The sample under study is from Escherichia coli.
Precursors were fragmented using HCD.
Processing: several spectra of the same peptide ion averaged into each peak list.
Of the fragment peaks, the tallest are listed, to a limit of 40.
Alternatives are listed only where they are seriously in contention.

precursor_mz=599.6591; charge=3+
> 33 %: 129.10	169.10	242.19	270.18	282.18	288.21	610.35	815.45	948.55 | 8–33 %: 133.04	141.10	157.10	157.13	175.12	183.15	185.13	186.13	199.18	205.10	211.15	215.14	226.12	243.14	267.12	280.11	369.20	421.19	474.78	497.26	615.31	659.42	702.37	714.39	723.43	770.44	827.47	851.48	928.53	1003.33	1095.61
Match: LPALFC(cam)FPQILQH(cam)R
Certainty: 0.99
Not ruled out: -
Modified residues: carbamidomethylation on C6 and carbamidomethylation on H13 | Explained intensity: 34% | Bonds covered: 10 of 13 | Source protein: Biosynthetic arginine decarboxylase (speA, P21170) | Protein positions: 86-99 | Species: Escherichia coli | Order not shown by the fragments: L1-P2, L4-C6
Fragment matches: 175.12 is y(1), 369.20 is y(2), 497.26 is y(3), 610.35 is y(4), 723.43 is y(5), 851.48 is y(6), 948.55 is y(7), 474.78 is y(7)²⁺, 1095.61 is y(8), 211.15 is b(2), 282.18 is b(3), 702.37 is b(6), 183.15 is a(2), 421.19 is int. LFC(cam), 133.04 is immonium C(cam)